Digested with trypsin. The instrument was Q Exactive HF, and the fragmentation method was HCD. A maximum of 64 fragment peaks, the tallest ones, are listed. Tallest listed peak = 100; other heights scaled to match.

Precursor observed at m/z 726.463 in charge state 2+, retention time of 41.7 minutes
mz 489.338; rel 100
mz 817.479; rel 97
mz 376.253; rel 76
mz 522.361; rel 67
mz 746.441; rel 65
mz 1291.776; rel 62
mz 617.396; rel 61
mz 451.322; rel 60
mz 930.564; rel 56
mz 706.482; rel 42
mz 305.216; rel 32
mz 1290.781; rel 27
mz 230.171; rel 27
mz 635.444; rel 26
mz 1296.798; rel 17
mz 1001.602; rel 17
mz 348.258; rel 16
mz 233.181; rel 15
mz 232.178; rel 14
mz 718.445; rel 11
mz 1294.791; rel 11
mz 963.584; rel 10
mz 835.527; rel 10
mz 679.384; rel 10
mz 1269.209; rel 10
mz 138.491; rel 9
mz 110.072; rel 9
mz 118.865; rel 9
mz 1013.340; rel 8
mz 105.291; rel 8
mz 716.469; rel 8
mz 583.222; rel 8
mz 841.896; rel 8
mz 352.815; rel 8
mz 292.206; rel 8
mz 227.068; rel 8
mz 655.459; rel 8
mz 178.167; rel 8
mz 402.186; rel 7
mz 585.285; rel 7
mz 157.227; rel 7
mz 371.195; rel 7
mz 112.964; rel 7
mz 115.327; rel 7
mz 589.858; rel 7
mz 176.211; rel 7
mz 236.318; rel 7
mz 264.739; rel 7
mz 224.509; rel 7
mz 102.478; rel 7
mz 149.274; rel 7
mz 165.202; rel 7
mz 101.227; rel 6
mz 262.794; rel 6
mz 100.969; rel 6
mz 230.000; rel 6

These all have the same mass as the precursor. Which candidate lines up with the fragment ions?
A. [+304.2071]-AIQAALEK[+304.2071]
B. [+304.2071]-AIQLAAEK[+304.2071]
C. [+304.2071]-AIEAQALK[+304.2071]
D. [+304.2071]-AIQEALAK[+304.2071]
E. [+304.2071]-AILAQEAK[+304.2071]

Candidate D. Ion types: b and y; matched: 7 for A, 7 for B, 7 for C, 13 for D and 7 for E.

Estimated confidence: 99%
Fragment assignments: 451.322 y1, 522.361 y2, 635.444 y3, 706.482 y4, 835.527 y5, 963.584 y6, 376.253 b1, 489.338 b2, 617.396 b3, 746.441 b4, 817.479 b5, 930.564 b6, 1001.602 b7, 348.258 a1, 718.445 a4, 371.195 int IQE, 305.216 cleaved tag